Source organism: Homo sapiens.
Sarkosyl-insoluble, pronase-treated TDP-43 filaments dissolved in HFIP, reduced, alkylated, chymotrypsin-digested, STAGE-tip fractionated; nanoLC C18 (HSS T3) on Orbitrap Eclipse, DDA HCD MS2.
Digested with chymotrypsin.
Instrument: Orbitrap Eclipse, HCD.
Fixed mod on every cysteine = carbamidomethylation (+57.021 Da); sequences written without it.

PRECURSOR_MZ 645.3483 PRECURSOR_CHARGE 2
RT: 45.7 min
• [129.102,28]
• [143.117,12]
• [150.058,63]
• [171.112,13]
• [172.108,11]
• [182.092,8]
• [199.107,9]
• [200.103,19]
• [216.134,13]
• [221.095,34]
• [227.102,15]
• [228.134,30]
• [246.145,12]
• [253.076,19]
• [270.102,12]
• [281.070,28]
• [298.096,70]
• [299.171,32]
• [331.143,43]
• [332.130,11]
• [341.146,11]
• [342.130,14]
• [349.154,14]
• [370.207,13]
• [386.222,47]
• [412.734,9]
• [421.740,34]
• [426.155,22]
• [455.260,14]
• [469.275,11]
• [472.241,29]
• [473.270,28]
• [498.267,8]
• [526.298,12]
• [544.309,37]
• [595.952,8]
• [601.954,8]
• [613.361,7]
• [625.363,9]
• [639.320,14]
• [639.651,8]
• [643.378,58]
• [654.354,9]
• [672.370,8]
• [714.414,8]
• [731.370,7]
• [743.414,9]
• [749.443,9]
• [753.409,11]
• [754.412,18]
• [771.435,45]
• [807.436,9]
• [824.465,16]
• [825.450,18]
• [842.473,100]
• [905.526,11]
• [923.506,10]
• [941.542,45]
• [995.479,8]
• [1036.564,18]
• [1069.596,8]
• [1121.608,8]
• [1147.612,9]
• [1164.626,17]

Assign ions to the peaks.
  150.058 y1+
  221.095 y2+
  349.154 y3+
  473.270 b5+
  544.309 b6+
  643.378 b7+
  771.435 b8+
  386.222 b8++
  842.473 b9+
  421.740 b9++
  941.542 b10+
  1069.596 b11+
  331.143 y3-H2O+
  332.130 y3-NH3+
  455.260 b5-H2O+
  526.298 b6-H2O+
  625.363 b7-H2O+
  754.412 b8-NH3+
  824.465 b9-H2O+
  825.450 b9-NH3+
  412.734 b9-H2O++
  143.117 internal VA-CO
  171.112 internal VA
  172.108 internal QA-CO
  200.103 internal QA
  216.134 internal SK
  228.134 internal VQ
  299.171 internal AVQ
  370.207 internal AVQA

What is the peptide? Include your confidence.
#1 GTSKVAVQAVQAM	0.99

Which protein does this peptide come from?
Guanylate kinase (GUK1, Q16774), residues 82 to 94.

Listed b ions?
b5, b6, b7, b8, b9, b10 and b11.